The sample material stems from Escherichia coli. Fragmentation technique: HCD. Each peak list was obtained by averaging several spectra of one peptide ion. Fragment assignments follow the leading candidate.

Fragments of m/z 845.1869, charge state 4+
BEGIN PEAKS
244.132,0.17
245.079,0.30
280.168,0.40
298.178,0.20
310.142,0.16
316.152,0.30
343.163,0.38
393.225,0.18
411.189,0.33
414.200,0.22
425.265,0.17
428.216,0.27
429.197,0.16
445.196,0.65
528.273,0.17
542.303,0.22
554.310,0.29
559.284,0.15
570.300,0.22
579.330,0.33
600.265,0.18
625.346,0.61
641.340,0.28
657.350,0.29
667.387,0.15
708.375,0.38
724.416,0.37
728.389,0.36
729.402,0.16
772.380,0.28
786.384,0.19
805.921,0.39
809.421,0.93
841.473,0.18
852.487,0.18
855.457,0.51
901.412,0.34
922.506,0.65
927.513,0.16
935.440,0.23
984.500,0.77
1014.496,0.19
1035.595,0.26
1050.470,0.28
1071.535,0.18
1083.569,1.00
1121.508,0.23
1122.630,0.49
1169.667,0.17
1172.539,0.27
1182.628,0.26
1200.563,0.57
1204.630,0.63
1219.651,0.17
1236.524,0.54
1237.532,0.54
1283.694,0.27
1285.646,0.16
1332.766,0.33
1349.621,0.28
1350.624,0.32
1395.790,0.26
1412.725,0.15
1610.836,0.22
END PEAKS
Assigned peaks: 425.265 y3, 554.310 y4, 625.346 y5, 724.416 y6, 855.457 y7, 984.500 y8, 1083.569 y9, 1182.628 y10, 1283.694 y11, 1610.836 y14, 805.921 y14 2+, 245.079 b2, 600.265 b5, 1412.725 b12, 316.152 internal DSL, 429.197 internal PTET, 528.273 internal PTETV
Peptide candidates:
1. DEQNLELVLRDSLLEPTETVVEMVAELHR (confidence 0.90)
Explained intensity: 30%
Protein's organism: Escherichia coli